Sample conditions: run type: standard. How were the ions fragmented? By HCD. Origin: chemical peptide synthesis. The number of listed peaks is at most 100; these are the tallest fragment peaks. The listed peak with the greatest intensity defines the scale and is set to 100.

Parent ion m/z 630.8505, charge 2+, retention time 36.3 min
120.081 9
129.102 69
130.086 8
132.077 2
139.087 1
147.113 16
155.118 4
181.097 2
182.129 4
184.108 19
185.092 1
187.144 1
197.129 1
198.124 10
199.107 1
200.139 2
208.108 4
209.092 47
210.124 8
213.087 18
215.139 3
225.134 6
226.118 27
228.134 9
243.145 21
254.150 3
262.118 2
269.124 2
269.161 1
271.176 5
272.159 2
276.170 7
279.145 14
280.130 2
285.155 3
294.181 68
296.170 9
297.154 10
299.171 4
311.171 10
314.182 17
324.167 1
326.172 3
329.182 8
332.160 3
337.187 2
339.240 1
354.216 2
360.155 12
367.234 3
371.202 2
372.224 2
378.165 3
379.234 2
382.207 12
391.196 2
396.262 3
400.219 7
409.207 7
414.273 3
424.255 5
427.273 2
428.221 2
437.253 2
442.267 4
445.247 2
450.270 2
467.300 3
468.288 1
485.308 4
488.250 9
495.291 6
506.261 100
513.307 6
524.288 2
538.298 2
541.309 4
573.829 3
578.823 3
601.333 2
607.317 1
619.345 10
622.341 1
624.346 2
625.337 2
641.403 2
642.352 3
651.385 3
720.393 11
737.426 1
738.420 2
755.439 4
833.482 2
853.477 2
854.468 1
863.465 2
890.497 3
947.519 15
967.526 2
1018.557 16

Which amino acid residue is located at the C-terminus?
That is lysine (K).

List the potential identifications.
1. NKAGGITLPDFK (0.99)

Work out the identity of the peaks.
147.113: y1
294.181: y2
409.207: y3
506.261: y4
619.345: y5
720.393: y6
833.482: y7
890.497: y8
947.519: y9
1018.557: y10
573.829: y11++
243.145: b2
314.182: b3
371.202: b4
428.221: b5
541.309: b6
642.352: b7
755.439: b8
967.526: b10
129.102: y1-H2O
130.086: y1-NH3
276.170: y2-H2O
391.196: y3-H2O
488.250: y4-H2O
601.333: y5-H2O
225.134: b2-H2O
226.118: b2-NH3
296.170: b3-H2O
297.154: b3-NH3
524.288: b6-NH3
624.346: b7-H2O
737.426: b8-H2O
738.420: b8-NH3
622.341: precursor-NH3++
185.092: int(PD-CO)
187.144: int(IT-CO)
197.129: int(IT-H2O)
200.139: int(KA)
213.087: int(PD)
215.139: int(IT)
228.134: int(GGI)
254.150: int(GIT-H2O)
272.159: int(GIT)
299.171: int(AGGI)
326.172: int(LPD)
329.182: int(GGIT)
360.155: int(PDF)
120.081: F immonium

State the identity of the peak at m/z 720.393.
That peak, m/z 720.393, is y6: the last 6 residues (TLPDFK), charge 1+.

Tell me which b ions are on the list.
b2, b3, b4, b5, b6, b7, b8 and b10.

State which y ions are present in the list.
y1, y2, y3, y4, y5, y6, y7, y8, y9, y10 and y11.

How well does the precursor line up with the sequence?
The m/z should be 630.8510 in theory, so the error is -0.7 ppm.